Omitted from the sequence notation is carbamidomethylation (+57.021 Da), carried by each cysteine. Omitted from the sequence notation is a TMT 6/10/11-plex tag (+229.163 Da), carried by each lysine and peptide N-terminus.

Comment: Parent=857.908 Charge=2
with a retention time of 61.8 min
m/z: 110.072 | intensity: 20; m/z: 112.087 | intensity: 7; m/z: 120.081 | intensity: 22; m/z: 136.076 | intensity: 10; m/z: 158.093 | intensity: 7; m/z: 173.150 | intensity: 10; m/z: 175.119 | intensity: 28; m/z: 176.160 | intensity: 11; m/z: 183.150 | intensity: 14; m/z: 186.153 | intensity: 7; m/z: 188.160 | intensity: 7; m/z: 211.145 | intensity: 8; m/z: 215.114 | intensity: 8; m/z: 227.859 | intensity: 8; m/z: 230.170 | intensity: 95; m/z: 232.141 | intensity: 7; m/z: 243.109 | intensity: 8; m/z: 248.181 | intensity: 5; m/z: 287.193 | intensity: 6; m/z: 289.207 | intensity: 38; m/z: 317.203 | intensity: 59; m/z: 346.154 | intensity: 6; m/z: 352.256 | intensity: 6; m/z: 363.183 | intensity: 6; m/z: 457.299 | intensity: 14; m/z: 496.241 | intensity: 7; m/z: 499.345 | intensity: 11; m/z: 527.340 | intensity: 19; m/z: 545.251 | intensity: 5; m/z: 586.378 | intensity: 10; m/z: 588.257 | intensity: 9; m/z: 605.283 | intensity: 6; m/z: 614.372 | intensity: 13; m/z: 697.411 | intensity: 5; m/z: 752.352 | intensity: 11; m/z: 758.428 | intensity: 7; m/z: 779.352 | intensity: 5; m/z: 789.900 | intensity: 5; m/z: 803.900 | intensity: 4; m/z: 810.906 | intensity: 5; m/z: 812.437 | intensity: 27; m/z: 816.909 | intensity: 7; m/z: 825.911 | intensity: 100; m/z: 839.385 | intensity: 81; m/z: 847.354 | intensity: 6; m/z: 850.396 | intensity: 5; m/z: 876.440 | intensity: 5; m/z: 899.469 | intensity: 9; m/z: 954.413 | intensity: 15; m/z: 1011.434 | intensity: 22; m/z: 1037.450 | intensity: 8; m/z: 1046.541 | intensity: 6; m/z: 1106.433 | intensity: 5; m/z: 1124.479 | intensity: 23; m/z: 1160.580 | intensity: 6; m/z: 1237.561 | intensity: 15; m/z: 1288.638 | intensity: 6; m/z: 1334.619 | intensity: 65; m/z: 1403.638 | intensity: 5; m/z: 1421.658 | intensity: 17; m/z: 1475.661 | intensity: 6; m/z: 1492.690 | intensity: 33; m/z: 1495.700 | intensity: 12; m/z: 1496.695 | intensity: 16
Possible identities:
  SPLSM(+15.99)DSFNQMGR (99%)
Calculated monoisotopic mass: 1713.8017 Da; Explained intensity: 73%; Backbone bonds with an ion: 10 of 12; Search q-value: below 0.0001; Protein: EG:100G10.7 protein (Spg7, O76867); Residues: 311-323; Protein's organism: Drosophila melanogaster; Precursor neutral mass: 1713.801 Da; Residues whose order the peaks leave open: P2-L3, N9-Q10
Peak labels: 825.911: prec-CH4SO 2+ | 230.170: cleaved tag | 839.385: y7 | 1334.619: b10-H2O | 317.203: b1 | 289.207: a1 | 175.119: y1 | 812.437: b6-CH4SO | 1124.479: y10-CH4SO | 120.081: imm F | 527.340: b3 | 954.413: y8 | 1237.561: y11-CH4SO | 183.150: int(PL-CO) | 614.372: b4 | 499.345: a3 | 752.352: y6 | 586.378: a4 | 588.257: y5-NH3 | 899.469: b7-CH4SO | 1037.450: y9-CH4SO | 211.145: int(PL) | 243.109: int(NQ) | 215.114: y2-NH3 | 232.141: y2 | 112.087: imm R-NH3 | 158.093: y1-NH3 | 1160.580: b9-CH4SO | 363.183: y3 | 346.154: y3-NH3 | 605.283: y5 | 1046.541: b8-CH4SO | 1288.638: b10-CH4SO | 697.411: b5-CH4SO | 876.440: b6

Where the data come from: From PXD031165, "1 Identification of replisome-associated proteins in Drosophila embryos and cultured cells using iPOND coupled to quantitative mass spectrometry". Species: Drosophila melanogaster. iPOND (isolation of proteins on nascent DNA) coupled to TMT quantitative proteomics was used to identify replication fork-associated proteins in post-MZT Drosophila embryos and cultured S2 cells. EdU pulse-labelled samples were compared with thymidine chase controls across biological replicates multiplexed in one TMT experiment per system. Recorded for this sample: extract: iPOND streptavidin pull-down of EdU-labelled nascent chromatin; multiplexed conditions: EdU pulse and thymidine chase replicates. The peptides result from digestion with trypsin. MS/MS fragmentation: HCD.